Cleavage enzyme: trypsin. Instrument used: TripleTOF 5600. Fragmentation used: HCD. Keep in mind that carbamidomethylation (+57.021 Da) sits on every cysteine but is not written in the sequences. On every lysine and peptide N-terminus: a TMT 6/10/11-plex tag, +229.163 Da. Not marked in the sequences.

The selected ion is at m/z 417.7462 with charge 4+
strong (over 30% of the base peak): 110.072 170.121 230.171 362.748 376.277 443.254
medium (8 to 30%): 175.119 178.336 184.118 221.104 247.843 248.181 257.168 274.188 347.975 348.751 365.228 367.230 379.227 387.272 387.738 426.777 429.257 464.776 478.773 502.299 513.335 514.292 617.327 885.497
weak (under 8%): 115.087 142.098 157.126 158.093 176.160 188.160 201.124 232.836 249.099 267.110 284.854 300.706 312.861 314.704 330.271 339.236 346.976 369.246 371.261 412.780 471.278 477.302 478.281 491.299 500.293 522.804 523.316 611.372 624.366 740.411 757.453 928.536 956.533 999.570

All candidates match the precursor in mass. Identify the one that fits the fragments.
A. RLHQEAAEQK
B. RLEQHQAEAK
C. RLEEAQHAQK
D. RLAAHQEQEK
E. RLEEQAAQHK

E fits best.

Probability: 99%
Marked peaks: 376.277 is y(1)+ +K, 513.335 is y(2)+ +H, 314.704 is b(3)++ +RLE, 379.227 is b(4)++ +E, 885.497 is b(5)+ +Q, 443.254 is b(5)++, 956.533 is b(6)+ +A, 478.773 is b(6)++, 514.292 is b(7)++ +A, 624.366 is y(3)-NH3+, 611.372 is b(3)-NH3+, 740.411 is b(4)-NH3+, 110.072 is imm(H), 230.171 is cleaved tag